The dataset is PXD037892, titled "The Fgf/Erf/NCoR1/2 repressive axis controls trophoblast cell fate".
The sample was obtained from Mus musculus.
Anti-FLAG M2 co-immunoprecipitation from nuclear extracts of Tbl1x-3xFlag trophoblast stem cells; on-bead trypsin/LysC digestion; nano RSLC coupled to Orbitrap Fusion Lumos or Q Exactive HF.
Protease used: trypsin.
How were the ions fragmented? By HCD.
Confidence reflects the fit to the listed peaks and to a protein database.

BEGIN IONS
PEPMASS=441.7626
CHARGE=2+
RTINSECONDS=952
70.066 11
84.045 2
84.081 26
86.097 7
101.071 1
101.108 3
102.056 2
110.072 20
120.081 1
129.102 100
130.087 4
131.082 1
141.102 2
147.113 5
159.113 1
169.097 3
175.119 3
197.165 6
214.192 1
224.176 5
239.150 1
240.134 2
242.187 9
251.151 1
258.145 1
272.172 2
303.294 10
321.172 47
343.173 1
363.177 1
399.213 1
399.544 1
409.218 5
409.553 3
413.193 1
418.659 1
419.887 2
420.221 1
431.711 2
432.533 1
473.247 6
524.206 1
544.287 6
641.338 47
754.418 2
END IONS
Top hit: KLPASNPR
Estimated probability: 99%
Not ruled out: none found
Mods: none
Backbone bonds with an ion: 6 of 7
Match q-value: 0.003
Source protein: RNA exonuclease 1 homolog (Rexo1, Q7TT28)
Location: 412-419
Taxon: Mus musculus
Precursor neutral mass: 881.511 Da
Stretches of unproven order: S5-N6
Annotated peaks: 70.066 imm(P) | 84.081 imm(K-NH3) | 86.097 imm(L/I) | 101.108 a1 | 141.102 internal-PA-CO | 169.097 internal-PA | 175.119 y1 | 214.192 a2 | 224.176 b2-H2O | 242.187 b2 | 272.172 y2 | 321.172 y6^2 | 473.247 y4 | 544.287 y5 | 641.338 y6 | 754.418 y7